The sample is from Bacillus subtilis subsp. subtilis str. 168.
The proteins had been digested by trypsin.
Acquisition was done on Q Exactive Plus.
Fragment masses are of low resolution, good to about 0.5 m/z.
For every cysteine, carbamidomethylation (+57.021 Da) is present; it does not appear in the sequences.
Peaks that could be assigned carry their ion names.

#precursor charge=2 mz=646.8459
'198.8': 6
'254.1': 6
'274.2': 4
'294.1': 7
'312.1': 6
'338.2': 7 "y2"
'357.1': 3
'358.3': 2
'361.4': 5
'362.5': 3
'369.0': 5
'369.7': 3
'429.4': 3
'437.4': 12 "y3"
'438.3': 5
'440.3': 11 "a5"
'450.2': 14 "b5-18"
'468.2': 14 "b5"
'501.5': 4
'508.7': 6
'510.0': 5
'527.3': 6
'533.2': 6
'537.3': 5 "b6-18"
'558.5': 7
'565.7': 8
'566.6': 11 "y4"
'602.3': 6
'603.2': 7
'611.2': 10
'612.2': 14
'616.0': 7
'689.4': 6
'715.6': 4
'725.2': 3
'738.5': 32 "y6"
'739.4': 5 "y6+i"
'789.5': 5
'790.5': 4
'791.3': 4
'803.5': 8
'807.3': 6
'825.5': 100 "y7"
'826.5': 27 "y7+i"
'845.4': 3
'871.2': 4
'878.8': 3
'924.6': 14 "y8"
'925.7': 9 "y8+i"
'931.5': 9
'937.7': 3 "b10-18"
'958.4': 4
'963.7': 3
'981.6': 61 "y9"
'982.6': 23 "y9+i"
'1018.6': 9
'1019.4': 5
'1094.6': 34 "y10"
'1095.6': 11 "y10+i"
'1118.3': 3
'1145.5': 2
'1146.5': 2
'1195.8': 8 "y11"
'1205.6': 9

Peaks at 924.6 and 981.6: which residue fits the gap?
They sit 57.0 apart, and that matches glycine (G) (residue mass 57.0).

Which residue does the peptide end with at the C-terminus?
That is arginine (R).

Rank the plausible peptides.
#1 PTIGVSTAEVYR (confident)

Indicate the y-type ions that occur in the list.
y2, y3, y4, y6, y7, y8, y9, y10 and y11.

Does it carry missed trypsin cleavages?
Missed sites: 0.